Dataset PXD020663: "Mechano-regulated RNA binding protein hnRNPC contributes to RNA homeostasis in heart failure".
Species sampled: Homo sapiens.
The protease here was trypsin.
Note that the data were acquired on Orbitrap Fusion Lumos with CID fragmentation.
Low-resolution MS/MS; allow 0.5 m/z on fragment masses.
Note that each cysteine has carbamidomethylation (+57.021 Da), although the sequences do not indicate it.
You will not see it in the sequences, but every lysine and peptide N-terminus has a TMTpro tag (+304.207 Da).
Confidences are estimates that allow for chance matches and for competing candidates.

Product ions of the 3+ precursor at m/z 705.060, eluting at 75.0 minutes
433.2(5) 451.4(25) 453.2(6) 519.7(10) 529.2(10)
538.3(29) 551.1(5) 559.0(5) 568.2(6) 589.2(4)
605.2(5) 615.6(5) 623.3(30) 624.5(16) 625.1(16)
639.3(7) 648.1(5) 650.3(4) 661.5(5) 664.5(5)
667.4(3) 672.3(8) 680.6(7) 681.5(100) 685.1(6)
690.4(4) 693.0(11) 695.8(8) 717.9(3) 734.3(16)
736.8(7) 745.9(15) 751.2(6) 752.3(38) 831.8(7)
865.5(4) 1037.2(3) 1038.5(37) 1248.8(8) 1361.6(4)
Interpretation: FVVDGDTPLIEN(+0.98)GK
Match confidence: 95%
Mods: deamidation on N12 | Calculated monoisotopic mass: 2112.1600 Da | Explained intensity: 68% | Bonds covered: 7 of 13 | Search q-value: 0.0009 | Protein: Unconventional myosin-Id (MYO1D, O94832) | Location: 282-295 | Species: Homo sapiens | Residues the ladder does not order: F1-V3, D4-T7, N12-G13
Interpreted peaks:
y1: 451.4
y3: 623.3
y4: 752.3
y5: 865.5
y7^2: 538.3
b3: 650.3
b7: 1038.5
b7^2: 519.7
b8^2: 568.2
b9: 1248.8
b9^2: 625.1
b10^2: 681.5
b11^2: 745.9
y7-H2O^2: 529.2
b11-H2O^2: 736.8